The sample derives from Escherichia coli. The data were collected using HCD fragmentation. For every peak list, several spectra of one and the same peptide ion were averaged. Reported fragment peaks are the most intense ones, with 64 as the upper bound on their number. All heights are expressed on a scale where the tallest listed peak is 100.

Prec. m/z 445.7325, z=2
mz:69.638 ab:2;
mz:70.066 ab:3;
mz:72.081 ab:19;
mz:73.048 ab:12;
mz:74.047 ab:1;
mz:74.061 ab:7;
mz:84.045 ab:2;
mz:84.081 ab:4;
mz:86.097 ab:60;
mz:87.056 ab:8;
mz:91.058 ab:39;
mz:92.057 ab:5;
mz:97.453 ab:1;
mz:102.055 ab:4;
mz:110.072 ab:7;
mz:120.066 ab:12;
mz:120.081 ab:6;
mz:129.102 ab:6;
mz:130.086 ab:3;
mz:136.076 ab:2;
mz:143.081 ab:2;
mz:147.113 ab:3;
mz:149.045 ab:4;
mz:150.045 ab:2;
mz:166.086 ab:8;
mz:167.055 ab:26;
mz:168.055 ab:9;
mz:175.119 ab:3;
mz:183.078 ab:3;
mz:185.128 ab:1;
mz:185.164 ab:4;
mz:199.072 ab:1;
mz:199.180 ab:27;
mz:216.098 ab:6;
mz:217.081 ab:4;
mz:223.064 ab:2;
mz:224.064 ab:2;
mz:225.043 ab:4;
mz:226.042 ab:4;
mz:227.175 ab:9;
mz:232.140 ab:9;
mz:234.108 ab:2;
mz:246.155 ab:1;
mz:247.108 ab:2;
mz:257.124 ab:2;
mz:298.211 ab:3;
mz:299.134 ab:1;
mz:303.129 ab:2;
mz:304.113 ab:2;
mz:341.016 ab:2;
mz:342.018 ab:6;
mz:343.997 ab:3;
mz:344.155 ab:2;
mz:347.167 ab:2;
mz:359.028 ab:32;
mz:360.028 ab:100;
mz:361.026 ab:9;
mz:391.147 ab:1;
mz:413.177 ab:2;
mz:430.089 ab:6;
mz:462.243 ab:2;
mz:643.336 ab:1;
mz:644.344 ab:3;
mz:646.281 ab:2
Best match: IIAANSSNT
Confidence: almost certain
Modified residues: none | Formula: C36H63N11O15 | Calculated mass: 889.4505 Da | Explained intensity: 29% | Cleavages seen: 4 of 8 | Protein's organism: Escherichia coli
Matched peaks: 74.061 T immonium; 86.097 L/I immonium; 87.056 N immonium; 102.055 y1-H2O+; 120.066 y1+; 199.180 a2+; 216.098 y2-H2O+; 217.081 y2-NH3+; 227.175 b2+; 234.108 y2+; 257.124 AAN internal; 298.211 b3+; 303.129 y3-H2O+; 304.113 y3-NH3+; 344.155 AANS internal; 391.147 y4-NH3+; 646.281 y7-H2O+